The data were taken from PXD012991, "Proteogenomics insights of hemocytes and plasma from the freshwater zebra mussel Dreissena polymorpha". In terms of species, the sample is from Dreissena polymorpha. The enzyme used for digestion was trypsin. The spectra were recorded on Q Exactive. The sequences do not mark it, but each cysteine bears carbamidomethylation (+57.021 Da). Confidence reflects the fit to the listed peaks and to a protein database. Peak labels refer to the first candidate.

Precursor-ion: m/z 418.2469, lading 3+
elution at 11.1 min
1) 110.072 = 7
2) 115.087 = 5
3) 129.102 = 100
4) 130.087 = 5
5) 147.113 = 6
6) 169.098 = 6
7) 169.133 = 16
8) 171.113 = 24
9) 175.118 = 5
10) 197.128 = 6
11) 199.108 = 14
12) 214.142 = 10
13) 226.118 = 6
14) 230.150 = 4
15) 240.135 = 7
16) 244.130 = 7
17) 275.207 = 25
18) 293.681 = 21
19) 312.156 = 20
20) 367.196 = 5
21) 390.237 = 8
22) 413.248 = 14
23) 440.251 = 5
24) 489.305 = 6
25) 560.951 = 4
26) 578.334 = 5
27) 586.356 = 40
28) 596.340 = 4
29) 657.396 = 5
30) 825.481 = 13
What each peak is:
mz,ion
147.113,y1+
275.207,y2+
390.237,y3+
489.305,y4+
586.356,y5+
293.681,y5++
657.396,y6+
825.481,y8+
413.248,y8++
230.150,b2+
596.340,b6+
129.102,y1-H2O+
130.087,y1-NH3+
578.334,b6-H2O+
240.135,int PAA
312.156,int PVD
367.196,int PTPA
440.251,int PVDK
Peptide call: TKPTPAAPVDKK - high
Formula: C56H97N15O17
Mass error: +0.1 ppm
Bond coverage: 8 of 11
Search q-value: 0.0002
Organism: Dreissena polymorpha
Precursor neutral mass: 1251.719 Da
Order taken from the database: T1-K2, P3-T4, P5-A6